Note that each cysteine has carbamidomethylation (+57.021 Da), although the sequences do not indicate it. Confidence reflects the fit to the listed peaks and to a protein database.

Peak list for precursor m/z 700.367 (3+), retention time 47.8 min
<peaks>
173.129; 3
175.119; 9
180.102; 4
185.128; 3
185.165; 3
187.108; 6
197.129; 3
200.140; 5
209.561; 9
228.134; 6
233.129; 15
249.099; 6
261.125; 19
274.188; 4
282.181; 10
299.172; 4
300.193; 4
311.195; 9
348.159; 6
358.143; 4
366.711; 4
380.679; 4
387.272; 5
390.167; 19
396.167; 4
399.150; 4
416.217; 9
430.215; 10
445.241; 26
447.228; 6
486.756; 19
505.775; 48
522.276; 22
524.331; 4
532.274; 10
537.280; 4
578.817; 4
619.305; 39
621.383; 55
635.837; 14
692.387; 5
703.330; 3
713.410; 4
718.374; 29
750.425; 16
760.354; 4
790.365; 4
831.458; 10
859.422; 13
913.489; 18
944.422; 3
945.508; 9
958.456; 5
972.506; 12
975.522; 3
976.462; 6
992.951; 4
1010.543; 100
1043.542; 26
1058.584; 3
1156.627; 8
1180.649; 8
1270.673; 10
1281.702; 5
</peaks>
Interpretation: VSIM[+15.9949]LEETGLPYEPHLVR
Probability correct: 99%
Elemental formula: C94H151N23O29S
Backbone bonds with an ion: 14 of 17
Taxon: Cupriavidus necator
Measured neutral mass: 2098.079 Da
Order not shown by the fragments: V1-S2, L5-E7
Annotation: 175.119 y1, 274.188 y2, 387.272 y3, 524.331 y4, 621.383 y5, 311.195 y5++, 750.425 y6, 913.489 y7, 1010.543 y8, 505.775 y8++, 1180.649 y10, 1281.702 y11, 187.108 b2, 300.193 b3, 447.228 b4, 976.462 b9, 366.711 y6-H2O++, 282.181 b3-H2O, 958.456 b9-H2O, 261.125 IM[+15.9949] internal, 348.159 SIM[+15.9949] internal, 390.167 M[+15.9949]LE internal

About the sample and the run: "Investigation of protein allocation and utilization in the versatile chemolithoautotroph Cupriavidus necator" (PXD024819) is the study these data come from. The sample analysed here came from Cupriavidus necator H16. The sample: strain: H16 (DSM 428); genome: GCA_000009285.2; material: whole cells; setting: chemostat steady state; medium: minimal medium, ammonium limitation (fructose carbon source); dilution rate: 0.25 per hour. Proteins were proteolysed with trypsin. Which instrument and fragmentation? Q Exactive HF and HCD.